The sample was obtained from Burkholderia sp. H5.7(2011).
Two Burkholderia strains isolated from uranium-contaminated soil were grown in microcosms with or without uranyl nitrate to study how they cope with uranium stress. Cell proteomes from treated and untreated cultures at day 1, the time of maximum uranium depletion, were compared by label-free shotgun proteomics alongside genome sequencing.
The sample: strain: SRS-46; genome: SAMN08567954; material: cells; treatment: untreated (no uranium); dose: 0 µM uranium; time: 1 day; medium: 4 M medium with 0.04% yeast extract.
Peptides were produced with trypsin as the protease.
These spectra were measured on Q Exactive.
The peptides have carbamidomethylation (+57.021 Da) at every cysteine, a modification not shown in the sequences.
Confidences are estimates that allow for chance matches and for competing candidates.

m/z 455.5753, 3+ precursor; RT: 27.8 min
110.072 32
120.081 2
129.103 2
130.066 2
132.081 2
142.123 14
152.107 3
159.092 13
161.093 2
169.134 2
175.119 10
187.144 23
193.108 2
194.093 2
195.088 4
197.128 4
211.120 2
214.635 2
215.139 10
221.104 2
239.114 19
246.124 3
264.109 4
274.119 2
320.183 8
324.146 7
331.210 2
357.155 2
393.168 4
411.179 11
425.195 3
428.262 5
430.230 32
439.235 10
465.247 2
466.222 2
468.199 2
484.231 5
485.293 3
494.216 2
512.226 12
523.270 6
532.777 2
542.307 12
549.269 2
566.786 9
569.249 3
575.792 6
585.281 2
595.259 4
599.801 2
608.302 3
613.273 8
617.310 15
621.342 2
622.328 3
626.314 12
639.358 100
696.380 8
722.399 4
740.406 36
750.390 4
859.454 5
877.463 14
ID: ITSWHTPGGPGVR (confident, 99%)
PTMs: none; Precursor mass error: +3.2 ppm; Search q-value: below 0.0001; Precursor neutral mass: 1363.704 Da
Explained peaks:
- 639.358: y7
- 740.406: y8
- 110.072: imm H
- 430.230: y9-H2O^2
- 187.144: a2
- 239.114: HT internal
- 617.310: y12-H2O^2
- 877.463: y9
- 159.092: imm W
- 512.226: TSWH internal
- 626.314: y12^2
- 542.307: y6
- 411.179: SWH internal
- 439.235: y9^2
- 175.119: y1
- 215.139: b2
- 566.786: y11-H2O^2
- 320.183: y7^2
- 324.146: WH internal
- 523.270: y10-H2O^2
- 575.792: y11^2
- 428.262: y4
- 859.454: y9-H2O
- 722.399: y8-H2O
- 393.168: SWH-H2O internal
- 197.128: b2-H2O
- 622.328: y7-NH3
- 425.195: WHT internal
- 246.124: SW-CO internal
- 214.635: y4^2
- 465.247: PGGPGV internal
- 331.210: y3
- 211.120: HT-CO internal
- 274.119: SW internal
- 221.104: HT-H2O internal